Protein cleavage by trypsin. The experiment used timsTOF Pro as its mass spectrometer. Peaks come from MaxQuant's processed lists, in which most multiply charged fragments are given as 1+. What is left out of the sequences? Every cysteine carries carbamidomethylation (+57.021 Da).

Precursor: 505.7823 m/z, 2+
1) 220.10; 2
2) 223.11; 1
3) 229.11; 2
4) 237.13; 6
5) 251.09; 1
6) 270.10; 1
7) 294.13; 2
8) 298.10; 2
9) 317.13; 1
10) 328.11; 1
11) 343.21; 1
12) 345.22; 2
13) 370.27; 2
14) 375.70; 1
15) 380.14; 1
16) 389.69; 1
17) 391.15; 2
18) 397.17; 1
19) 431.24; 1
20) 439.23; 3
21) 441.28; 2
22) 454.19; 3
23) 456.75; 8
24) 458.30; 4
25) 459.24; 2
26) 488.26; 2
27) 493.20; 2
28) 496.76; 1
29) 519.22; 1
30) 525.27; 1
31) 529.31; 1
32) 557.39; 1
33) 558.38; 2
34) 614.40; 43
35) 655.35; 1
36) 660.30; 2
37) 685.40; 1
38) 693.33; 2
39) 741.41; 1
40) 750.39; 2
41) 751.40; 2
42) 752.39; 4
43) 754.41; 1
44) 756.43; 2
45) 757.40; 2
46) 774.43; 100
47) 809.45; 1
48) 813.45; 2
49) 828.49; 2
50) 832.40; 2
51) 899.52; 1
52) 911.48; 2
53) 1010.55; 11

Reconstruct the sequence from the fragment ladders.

At charge 2+, a precursor m/z of 505.7823 gives a neutral mass of 1009.550 Da.

y series, read from the C-terminus, starting from water plus a proton (19.018):
y? 345.22: +326.20 = an unassigned stretch
y? 458.30: +113.08 = L/I
y? 557.39: +99.09 = V
y? 614.40: +57.01 = G
y? 774.43: +160.03 = C(+57.02)
y? 911.48: +137.05 = H
Last y -> MH+ (whole peptide): 99.08 = V

In the b series, reading runs from the N-terminus and begins at a proton (1.007):
b2 237.13: +236.12 = a gap that could be H + V
b3 397.17: +160.04 = C(+57.02)
b4 454.19: +57.02 = G

Together the steps give VHCGVL<gap 326.20>, with each open stretch written as its mass. L stands for leucine or isoleucine, which have the same mass.

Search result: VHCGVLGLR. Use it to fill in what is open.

- GLR: calculated 326.207, observed 326.20
The peptide's calculated mass is 1009.549 Da.

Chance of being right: 0.99
What each peak is:
345.22: y3+
458.30: y4+
557.39: y5+
614.40: y6+
774.43: y7+
911.48: y8+
237.13: b2+
397.17: b3+
454.19: b4+
441.28: y4-NH3+
757.40: y7-NH3+
1010.55: parent+
298.10: internal HC
317.13: internal CGV